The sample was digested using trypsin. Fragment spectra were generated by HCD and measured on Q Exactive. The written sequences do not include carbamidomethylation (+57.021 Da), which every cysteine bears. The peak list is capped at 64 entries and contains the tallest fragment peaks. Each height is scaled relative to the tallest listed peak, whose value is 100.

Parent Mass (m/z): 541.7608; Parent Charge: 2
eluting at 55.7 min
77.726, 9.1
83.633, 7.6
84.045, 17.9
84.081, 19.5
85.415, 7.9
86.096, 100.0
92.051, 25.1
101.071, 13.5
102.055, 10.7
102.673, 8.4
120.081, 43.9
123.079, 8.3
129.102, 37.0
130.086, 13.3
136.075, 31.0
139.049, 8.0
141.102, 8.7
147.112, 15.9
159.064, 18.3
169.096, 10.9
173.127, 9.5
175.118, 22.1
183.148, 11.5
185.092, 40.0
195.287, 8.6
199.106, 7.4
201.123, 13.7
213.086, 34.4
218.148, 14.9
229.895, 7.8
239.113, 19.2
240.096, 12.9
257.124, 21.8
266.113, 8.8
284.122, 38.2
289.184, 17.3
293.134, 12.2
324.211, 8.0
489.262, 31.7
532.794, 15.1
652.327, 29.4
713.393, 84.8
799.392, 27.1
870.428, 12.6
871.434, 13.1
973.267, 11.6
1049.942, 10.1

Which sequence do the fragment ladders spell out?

Precursor m/z 541.7608 at 2+ works out to 1081.507 Da neutral mass.

y ions, from the C-terminus, starting at water plus a proton (19.018):
y1 147.112: +128.094 = K
y2 218.148: +71.036 = A
y3 289.184: +71.036 = A
y5 489.262: +200.078 = maybe A + E; order not shown
y6 652.327: +163.065 = Y
y7 799.392: +147.065 = F
y8 870.428: +71.036 = A
MH+ exceeds the last y ion by 212.09, corresponding to maybe D + P; order not shown

With a proton (1.007) as the starting point, the b ladder from the N-terminus reads:
b2 213.086: +212.079 = maybe D + P; order not shown
b3 284.122: +71.036 = A

These singly charged ions give only part of the sequence: [212.079]AFY[200.078]AAK.

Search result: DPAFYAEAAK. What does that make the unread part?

212.079 = DP (calculated 212.080)
200.078 = AE (calculated 200.080)
Calculated mass 1081.508 Da; observed 1081.507 Da.

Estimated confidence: confident
Assignments: 84.045 -> imm E-H2O; 84.081 -> imm K-NH3; 102.055 -> imm E; 120.081 -> imm F; 129.102 -> y1-H2O; 130.086 -> y1-NH3; 136.075 -> imm Y; 147.112 -> y1; 185.092 -> a2; 201.123 -> y2-NH3; 213.086 -> b2; 218.148 -> y2; 266.113 -> b3-H2O; 284.122 -> b3; 289.184 -> y3; 489.262 -> y5; 652.327 -> y6; 799.392 -> y7; 870.428 -> y8; 871.434 -> y8 M+1